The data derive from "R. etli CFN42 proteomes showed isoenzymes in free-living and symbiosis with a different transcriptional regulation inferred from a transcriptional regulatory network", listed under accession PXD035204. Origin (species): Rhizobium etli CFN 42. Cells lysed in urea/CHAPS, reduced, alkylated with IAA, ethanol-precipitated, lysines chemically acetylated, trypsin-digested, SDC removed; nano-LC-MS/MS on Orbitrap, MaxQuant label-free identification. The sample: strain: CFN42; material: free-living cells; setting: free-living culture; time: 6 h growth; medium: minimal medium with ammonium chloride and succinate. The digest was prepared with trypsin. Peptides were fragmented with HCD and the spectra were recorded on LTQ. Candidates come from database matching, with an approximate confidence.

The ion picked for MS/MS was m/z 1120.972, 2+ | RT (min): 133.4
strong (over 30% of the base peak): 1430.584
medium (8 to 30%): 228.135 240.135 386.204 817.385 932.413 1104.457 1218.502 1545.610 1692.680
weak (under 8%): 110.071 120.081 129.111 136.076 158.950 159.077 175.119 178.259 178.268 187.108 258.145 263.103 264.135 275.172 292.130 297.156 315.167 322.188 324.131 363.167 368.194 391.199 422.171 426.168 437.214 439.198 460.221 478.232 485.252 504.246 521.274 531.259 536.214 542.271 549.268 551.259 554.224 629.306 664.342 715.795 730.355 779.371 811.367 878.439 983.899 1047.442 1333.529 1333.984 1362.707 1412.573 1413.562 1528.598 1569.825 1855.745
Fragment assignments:
y(1) 175.119
y(2) 322.188
y(3) 485.252
y(4) 542.271
y(5) 629.306
y(6) 730.355
y(7) 817.385
y(8) 932.413
y(9) 1047.442
y(10) 1104.457
y(11) 1218.502
y(12) 1333.529
y(13) 1430.584
y(13)++ 715.795
y(14) 1545.610
y(15) 1692.680
y(16) 1855.745
b(2) 159.077
b(3) 258.145
b(4) 386.204
b(5) 549.268
b(7) 811.367
y(13)-H2O 1412.573
y(13)-NH3 1413.562
y(14)-NH3 1528.598
y(17)-NH3++ 983.899
b(3)-H2O 240.135
b(4)-H2O 368.194
b(5)-H2O 531.259
a(5) 521.274
internal SV 187.108
internal VQ 228.135
internal FD 263.103
internal QY-CO 264.135
internal QY 292.130
internal SVQ-H2O 297.156
internal SVQ 315.167
internal VQY 391.199
internal YFD 426.168
internal QYF 439.198
internal SVQY 478.232
internal QYFD 554.224
imm F 120.081
imm Y 136.076
Assignment: ASVQYFDPDNGDDSTSGYFR [high, 99%]
Modifications: none | Formula: C97H133N25O37 | Share of listed intensity explained: 85% | Bond coverage: 18 of 19 | Organism: Rhizobium etli | Neutral mass: 2239.929 Da | Residues the ladder does not order: A1-S2